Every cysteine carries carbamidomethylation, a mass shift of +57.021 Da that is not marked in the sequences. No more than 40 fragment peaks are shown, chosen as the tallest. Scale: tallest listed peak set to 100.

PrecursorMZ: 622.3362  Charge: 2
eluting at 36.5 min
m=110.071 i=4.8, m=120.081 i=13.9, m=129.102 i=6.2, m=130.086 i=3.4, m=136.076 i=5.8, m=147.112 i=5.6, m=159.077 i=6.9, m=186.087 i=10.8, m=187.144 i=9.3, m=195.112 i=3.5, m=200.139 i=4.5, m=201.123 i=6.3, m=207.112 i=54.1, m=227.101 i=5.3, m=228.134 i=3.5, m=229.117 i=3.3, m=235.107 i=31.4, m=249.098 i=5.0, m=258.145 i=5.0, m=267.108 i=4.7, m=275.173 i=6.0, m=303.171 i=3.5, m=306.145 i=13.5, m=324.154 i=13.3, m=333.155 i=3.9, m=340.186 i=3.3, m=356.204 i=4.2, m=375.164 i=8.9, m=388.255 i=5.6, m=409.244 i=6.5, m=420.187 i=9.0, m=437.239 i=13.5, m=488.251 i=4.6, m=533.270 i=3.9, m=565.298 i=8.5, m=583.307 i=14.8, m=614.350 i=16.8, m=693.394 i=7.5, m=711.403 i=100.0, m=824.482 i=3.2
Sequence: SFANIPPEIQK - 99%
Modified residues: none; Observed mass: 1242.658 Da; Stretches of unproven order: S1-F2, P7-E8
Peak annotations:
m/z 147.112: y1 +K
m/z 275.173: y2 +Q
m/z 388.255: y3 +I
m/z 614.350: y5 +PE
m/z 711.403: y6 +P
m/z 356.204: y6^2
m/z 824.482: y7 +I
m/z 235.107: b2 +SF
m/z 306.145: b3 +A
m/z 420.187: b4 +N
m/z 533.270: b5 +I
m/z 129.102: y1-H2O
m/z 130.086: y1-NH3
m/z 258.145: y2-NH3
m/z 693.394: y6-H2O
m/z 207.112: a2
m/z 186.087: internal AN
m/z 195.112: internal PP
m/z 200.139: internal NI-CO
m/z 227.101: internal PE
m/z 228.134: internal NI
m/z 324.154: internal PPE
m/z 333.155: internal FAN
m/z 340.186: internal PEI
m/z 437.239: internal IPPE
m/z 565.298: internal PPEIQ
m/z 120.081: F immonium

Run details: The sample: run type: standard. Peptides were fragmented with HCD. Origin: chemical peptide synthesis.